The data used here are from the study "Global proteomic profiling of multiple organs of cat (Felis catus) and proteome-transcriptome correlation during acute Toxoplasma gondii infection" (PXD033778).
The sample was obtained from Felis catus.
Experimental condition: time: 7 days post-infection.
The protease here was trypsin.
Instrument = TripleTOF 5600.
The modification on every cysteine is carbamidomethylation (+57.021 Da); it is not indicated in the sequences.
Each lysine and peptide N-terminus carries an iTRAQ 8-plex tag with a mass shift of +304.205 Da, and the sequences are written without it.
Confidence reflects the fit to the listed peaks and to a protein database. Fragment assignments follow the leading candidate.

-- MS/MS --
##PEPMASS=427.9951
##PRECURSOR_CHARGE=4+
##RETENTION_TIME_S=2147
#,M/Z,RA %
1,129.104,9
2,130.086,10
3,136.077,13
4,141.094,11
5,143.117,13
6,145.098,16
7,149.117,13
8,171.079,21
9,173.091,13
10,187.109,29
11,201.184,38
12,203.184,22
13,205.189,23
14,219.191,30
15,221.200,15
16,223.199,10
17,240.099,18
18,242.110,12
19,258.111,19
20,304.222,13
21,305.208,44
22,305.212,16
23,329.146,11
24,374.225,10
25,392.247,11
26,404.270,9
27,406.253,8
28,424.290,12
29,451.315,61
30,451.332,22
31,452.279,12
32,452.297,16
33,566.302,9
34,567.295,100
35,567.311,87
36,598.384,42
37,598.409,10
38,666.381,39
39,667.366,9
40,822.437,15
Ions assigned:
| m/z | ion |
|---|---|
| 451.315 | y_1 +K |
| 598.384 | y_2 +F |
| 452.279 | b_1 +F |
| 567.311 | b_2 +D |
| 666.381 | b_3 +V |
| 822.437 | b_5-H2O |
| 424.290 | a_1 |
| 305.212 | cleaved tag |
Candidate: FDVSSTAVFK
Probability correct: 99%
Formula: C65[13C]14H125N17[15N]2O22
Monoisotopic mass: 1707.9657 Da
Explained intensity: 32%
Backbone bonds with an ion: 5 of 9
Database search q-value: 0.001
Taxon: Felis catus